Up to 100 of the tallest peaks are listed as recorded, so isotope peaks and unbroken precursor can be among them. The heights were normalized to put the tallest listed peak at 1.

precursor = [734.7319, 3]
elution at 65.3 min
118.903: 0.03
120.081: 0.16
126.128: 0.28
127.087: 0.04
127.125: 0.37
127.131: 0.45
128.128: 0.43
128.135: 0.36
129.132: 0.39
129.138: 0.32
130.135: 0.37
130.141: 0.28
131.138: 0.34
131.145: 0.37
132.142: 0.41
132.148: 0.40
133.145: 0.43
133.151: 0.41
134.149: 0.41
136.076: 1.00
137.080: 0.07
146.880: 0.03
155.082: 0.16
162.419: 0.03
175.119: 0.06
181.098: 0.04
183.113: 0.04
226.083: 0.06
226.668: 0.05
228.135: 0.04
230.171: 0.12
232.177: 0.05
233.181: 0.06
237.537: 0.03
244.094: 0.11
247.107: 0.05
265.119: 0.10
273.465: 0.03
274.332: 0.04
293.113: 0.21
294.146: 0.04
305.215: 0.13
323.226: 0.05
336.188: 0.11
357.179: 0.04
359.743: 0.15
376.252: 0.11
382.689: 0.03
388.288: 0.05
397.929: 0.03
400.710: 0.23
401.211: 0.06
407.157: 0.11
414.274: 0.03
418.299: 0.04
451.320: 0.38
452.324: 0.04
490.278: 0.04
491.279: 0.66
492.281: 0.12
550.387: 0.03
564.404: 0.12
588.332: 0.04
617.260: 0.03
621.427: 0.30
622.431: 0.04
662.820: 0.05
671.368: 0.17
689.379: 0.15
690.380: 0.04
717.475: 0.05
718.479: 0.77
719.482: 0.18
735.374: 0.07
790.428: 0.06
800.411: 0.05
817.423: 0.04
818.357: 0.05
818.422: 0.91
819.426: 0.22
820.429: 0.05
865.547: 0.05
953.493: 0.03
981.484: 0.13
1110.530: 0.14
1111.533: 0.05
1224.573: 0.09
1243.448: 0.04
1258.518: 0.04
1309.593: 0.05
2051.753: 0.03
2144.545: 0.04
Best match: (+304.21)-ADPTEYENLFPGLK(+304.21), probability 0.99
Share of listed intensity explained: 87%; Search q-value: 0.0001; Protein: Coatomer subunit beta' (COPB2, P35606); Location: 789-802; Taxon: Homo sapiens; Measured neutral mass: 2201.174 Da; Peptide ends: one end was not made by the enzyme
What each peak is:
* 120.081 = imm F
* 126.128 = reporter
* 127.087 = internal PG-CO
* 127.125 = reporter
* 127.131 = reporter
* 128.128 = reporter
* 128.135 = reporter
* 129.132 = reporter
* 129.138 = reporter
* 130.135 = reporter
* 130.141 = reporter
* 131.138 = reporter
* 131.145 = reporter
* 132.142 = reporter
* 132.148 = reporter
* 133.145 = reporter
* 133.151 = reporter
* 134.149 = reporter
* 136.076 = imm Y
* 137.080 = imm Y 13C
* 155.082 = internal PG
* 226.083 = internal EN-H2O
* 228.135 = internal NL
* 244.094 = internal EN
* 265.119 = internal EY-CO
* 293.113 = internal EY
* 305.215 = tag ion
* 357.179 = internal ENL
* 359.743 = y4++
* 376.252 = b1
* 407.157 = internal YEN
* 451.320 = y1
* 452.324 = y1 13C
* 491.279 = b2
* 492.281 = b2 13C
* 564.404 = y2
* 588.332 = b3
* 621.427 = y3
* 622.431 = y3 13C
* 671.368 = b4-H2O
* 689.379 = b4
* 690.380 = b4 13C
* 718.479 = y4
* 719.482 = y4 13C
* 790.428 = a5
* 800.411 = b5-H2O
* 818.422 = b5
* 819.426 = b5 13C
* 820.429 = b5 13C2
* 865.547 = y5
* 953.493 = a6
* 981.484 = b6
* 1110.530 = b7
* 1111.533 = b7 13C
* 1224.573 = b8

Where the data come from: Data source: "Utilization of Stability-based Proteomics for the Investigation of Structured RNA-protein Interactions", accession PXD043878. The biological source of the sample is Homo sapiens. The sample: strain: LNCaP; material: nuclear lysate. The protease here was trypsin. MS instrument: Orbitrap Exploris 480 | fragmentation: HCD.